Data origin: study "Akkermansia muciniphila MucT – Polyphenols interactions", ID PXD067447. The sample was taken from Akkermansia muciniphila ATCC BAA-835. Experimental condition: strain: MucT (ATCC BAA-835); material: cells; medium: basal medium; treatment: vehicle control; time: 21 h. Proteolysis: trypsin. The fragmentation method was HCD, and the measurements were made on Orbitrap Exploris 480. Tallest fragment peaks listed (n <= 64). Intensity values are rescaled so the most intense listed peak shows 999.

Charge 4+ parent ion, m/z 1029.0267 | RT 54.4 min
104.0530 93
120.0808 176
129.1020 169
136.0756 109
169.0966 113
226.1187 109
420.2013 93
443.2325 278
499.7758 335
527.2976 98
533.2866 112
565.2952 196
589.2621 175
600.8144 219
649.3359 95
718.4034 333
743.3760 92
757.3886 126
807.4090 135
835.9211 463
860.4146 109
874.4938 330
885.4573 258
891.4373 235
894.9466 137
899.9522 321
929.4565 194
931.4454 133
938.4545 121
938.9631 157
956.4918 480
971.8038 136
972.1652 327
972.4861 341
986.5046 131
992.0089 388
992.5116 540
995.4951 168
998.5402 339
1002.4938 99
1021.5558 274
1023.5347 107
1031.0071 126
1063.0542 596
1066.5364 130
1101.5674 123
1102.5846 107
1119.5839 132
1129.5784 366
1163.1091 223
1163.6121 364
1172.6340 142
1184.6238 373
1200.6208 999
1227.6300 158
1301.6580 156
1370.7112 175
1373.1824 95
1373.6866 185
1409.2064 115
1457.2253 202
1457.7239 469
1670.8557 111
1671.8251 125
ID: PFQNRIEIMAPAGSFESLAAALQGGADSVYFGVGKLNMR
ID confidence: 0.99
Error: +4.0 ppm; Matched intensity: 81%; Backbone bonds with an ion: 23 of 38; Protein's organism: Akkermansia muciniphila; Residues the ladder does not order: P1-E7, G13-F15, G25-A26, S28-V29, G32-V33, G34-K35, N37-R39
Fragment ions:
104.0530,imm M
120.0808,imm F
136.0756,imm Y
169.0966,int. AP
226.1187,int. PAG
420.2013,y3
443.2325,b7++
499.7758,b8++
533.2866,y4
565.2952,b9++
589.2621,int. PAGSFE
600.8144,b10++
649.3359,b11++
718.4034,y6
743.3760,y13++
807.4090,y15++
835.9211,y16++
874.4938,y8
885.4573,b7
891.4373,y17-NH3++
894.9466,b16++
899.9522,y17++
929.4565,b17-H2O++
938.4545,b17++
938.9631,b17++ isotope
956.4918,y18++
992.0089,y19++
992.5116,y19++ isotope
995.4951,y30+++
998.5402,b8
1021.5558,y9
1063.0542,y21++
1101.5674,b21++
1119.5839,y22++
1129.5784,b9
1163.1091,y23++
1163.6121,y23++ isotope
1184.6238,y10
1200.6208,b10
1227.6300,y24++
1370.7112,y12
1373.1824,y27++
1373.6866,y27++ isotope
1457.2253,y29++
1457.7239,y29++ isotope
1670.8557,y16